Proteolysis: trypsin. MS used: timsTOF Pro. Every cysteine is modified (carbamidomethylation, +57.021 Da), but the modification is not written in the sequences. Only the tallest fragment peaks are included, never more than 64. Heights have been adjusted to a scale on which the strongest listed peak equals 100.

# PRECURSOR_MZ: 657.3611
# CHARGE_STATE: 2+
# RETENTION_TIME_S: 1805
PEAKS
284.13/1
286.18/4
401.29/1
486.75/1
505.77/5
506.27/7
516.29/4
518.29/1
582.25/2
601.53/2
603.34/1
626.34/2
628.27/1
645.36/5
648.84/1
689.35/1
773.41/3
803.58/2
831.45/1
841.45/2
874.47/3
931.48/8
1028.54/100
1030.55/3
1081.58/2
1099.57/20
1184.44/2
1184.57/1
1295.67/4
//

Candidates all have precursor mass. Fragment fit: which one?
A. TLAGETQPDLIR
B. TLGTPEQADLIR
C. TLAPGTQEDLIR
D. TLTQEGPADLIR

C: TLAPGTQEDLIR. How many b and y ions match? 4 for A, 2 for B, 8 for C and 2 for D.

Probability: 99%
Annotation: y3 (401.29), y5 (645.36), y6 (773.41), y7 (874.47), y8 (931.48), y9 (1028.54), y10 (1099.57), b3 (286.18), y9-H2O^2 (505.77), y10-H2O (1081.58), p-NH3^2 (648.84)